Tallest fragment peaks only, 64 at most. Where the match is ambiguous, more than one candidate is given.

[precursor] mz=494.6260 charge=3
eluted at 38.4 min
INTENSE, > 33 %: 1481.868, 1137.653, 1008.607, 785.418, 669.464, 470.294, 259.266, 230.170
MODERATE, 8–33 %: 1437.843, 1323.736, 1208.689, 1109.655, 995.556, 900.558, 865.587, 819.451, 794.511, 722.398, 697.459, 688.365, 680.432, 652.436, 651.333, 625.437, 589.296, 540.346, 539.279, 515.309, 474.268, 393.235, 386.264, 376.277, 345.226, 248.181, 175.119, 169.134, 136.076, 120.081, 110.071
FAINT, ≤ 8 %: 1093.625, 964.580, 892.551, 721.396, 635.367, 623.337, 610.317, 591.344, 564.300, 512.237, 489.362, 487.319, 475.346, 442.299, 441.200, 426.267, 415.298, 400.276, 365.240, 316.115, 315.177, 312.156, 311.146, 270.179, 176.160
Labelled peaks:
mz,ion
175.119,y1
345.226,y3
474.268,y4
589.296,y5
688.365,y6
785.418,y7
995.556,y9
487.319,b2
697.459,b4
794.511,b5
1008.607,b7
1137.653,b8
1208.689,b9
470.294,b2-NH3
680.432,b4-NH3
669.464,a4
1109.655,a8
1481.868,precursor
312.156,int. PVD
316.115,int. DEA
441.200,int. PVDE
512.237,int. PVDEA
651.333,int. PIPVDE
230.170,tag ion
Interpretation: (tmt)-RTPIPVDEAVR 99%
Modifications: a TMT 6/10/11-plex tag on the N-terminus | Elemental formula: C62[13C]4H113N18[15N]O19 | Share of listed intensity explained: 60% | Protein: Molybdopterin molybdenumtransferase (moeA, O31703) | Position in protein: 5-15 | Observed mass: 1480.856 Da | Residues whose order the peaks leave open: R1-T2, P3-I4

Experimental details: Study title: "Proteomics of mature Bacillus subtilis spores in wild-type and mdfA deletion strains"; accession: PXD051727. Sample species: Bacillus subtilis PY79. Experimental condition: strain: PY79; material: mature spores; extract: high pH reversed-phase peptide fraction; fraction: 3. Proteolysis: trypsin. The peptides were measured on Orbitrap Fusion.